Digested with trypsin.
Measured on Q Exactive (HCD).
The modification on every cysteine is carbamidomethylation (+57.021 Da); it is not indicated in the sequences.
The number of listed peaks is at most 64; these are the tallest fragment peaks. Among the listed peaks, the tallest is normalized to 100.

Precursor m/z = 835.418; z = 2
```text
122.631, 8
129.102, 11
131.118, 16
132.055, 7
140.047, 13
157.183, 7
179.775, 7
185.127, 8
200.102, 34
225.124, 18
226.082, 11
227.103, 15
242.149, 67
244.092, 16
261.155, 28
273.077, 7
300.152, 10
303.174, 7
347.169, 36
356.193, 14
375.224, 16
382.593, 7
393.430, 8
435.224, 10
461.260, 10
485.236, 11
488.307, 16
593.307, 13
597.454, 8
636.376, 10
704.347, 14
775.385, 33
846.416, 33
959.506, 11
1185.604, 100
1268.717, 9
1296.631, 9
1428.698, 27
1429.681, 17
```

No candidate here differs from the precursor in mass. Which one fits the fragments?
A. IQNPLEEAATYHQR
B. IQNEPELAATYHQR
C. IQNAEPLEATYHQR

Choose B, IQNEPELAATYHQR. How many b and y ions does each candidate match? 7 for A, 11 for B and 6 for C.

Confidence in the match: confident, 99%
Fragment ions: y10 = 1185.604; b2 = 242.149; y6 = 775.385; y7 = 846.416; y12 = 1428.698; b2-NH3 = 225.124; int(NE) = 244.092; int(EP) = 227.103; b3 = 356.193; y5 = 704.347; y10 2+ = 593.307; y8 = 959.506; int(NE-H2O) = 226.082; b4 = 485.236; y11-H2O = 1296.631; int(LA) = 185.127; y2 = 303.174